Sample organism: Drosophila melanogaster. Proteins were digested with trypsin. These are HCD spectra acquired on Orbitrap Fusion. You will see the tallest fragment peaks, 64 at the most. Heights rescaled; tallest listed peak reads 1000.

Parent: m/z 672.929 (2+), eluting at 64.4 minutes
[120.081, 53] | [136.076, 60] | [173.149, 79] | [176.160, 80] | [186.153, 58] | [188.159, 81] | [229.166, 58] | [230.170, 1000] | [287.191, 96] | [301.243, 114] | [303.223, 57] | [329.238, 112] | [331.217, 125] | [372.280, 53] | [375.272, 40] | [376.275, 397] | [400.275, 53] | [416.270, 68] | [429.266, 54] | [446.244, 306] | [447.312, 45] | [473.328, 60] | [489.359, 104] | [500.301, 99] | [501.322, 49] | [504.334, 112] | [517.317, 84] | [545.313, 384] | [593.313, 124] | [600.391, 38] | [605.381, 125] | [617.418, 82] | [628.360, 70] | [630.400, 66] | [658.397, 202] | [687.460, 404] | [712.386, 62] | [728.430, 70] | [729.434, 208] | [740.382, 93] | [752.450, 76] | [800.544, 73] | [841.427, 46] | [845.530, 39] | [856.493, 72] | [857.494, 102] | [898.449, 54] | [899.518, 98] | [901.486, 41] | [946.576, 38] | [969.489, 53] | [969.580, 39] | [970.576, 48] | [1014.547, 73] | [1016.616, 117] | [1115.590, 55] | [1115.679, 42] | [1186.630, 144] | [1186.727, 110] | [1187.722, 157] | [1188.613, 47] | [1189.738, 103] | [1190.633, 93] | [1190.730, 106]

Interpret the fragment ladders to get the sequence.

The precursor appears at m/z 672.929 with charge 2+; its neutral mass is 1343.843 Da.

The y series is read from the C-terminus and starts from water plus a proton (19.018):
y1 376.275: +357.257 = K(+229.16)
y2 489.359: +113.084 = L/I
y4 687.460: +198.101 = a gap (could be P + T, in either order)
y5 800.544: +113.084 = L/I
y7 1016.616: +216.072 = a gap (could be D + T, or E + S, in either order)
What is left from the last y ion to MH+: 328.23 = V with the terminal +229.16

b ions read from the N-terminal end; the starting point is a proton (1.007):
b1 329.238: +328.231 = V with the terminal +229.16
b2 416.270: +87.032 = S
b3 545.313: +129.043 = E
b4 658.397: +113.084 = L/I
b6 856.493: +198.096 = a gap (could be P + T, in either order)
b7 969.580: +113.087 = L/I
Gap from the last b ion to MH+ - H2O: 357.26 = K(+229.16)

Putting the steps together: (tmt)-VSEL<gap 198.096>LK(tmt). This is not a full sequence. Each L may be isoleucine.

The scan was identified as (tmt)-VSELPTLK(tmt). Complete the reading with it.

PT accounts for the 198.096 gap (calc. 198.100).
Peptide mass: 1343.843 Da (calculated).

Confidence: almost certain, 99%
What each peak is: intact tag at 230.17, a1 at 301.24, b1 at 329.24, y1 at 376.28, b2 at 416.27, y2 at 489.36, y7-NH3²⁺ at 500.30, a3 at 517.32, b3 at 545.31, a4 at 630.40, b4 at 658.40, y4 at 687.46, y5 at 800.54, b6 at 856.49, b7 at 969.58, b7+i at 970.58, y7 at 1016.62